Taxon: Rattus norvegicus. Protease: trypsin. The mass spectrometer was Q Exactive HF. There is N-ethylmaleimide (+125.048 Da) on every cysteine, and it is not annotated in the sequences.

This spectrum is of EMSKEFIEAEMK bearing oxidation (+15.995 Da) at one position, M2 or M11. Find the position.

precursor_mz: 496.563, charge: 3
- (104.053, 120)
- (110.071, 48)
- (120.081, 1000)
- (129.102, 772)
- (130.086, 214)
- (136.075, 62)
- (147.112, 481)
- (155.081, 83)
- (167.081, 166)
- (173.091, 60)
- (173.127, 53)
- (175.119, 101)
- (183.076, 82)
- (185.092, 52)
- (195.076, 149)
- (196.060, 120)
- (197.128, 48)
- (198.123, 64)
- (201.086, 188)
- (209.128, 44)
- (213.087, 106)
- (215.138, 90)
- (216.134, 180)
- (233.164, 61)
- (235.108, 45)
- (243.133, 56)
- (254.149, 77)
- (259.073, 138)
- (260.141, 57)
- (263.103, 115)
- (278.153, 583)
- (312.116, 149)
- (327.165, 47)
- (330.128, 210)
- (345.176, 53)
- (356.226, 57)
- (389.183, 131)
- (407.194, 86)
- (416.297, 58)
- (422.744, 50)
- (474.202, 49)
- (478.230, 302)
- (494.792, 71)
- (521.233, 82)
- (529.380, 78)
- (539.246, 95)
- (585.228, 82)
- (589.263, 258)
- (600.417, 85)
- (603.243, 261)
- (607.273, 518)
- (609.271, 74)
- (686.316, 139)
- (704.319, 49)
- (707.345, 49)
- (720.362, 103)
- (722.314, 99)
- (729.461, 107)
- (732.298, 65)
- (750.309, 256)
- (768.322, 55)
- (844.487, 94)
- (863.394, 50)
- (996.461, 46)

M2, not M11, is consistent with y2 at 278.153, y4 at 478.230 and y5 at 607.273. The answer is M2, corresponding to EM(+15.99)SKEFIEAEMK.

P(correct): 99%
Labelled peaks: 104.053 M immonium, 120.081 F immonium, 129.102 y1-H2O, 130.086 y1-NH3, 147.112 y1, 173.091 internal-EA-CO, 183.076 internal-EA-H2O, 198.123 internal-SK-H2O, 201.086 internal-EA, 213.087 b2-CH4SO, 215.138 internal-IE-CO, 216.134 internal-SK, 243.133 internal-IE, 259.073 b2-H2O, 260.141 y2-H2O, 278.153 y2, 312.116 internal-EAE-H2O, 327.165 internal-SKE-H2O, 330.128 internal-EAE, 345.176 internal-SKE, 389.183 y3-H2O, 407.194 y3, 474.202 b4-H2O, 478.230 y4, 589.263 y5-H2O, 603.243 b5-H2O, 607.273 y5, 704.319 b6-CH4SO, 720.362 y6, 750.309 b6-H2O, 768.322 b6, 863.394 b7-H2O, 996.461 y8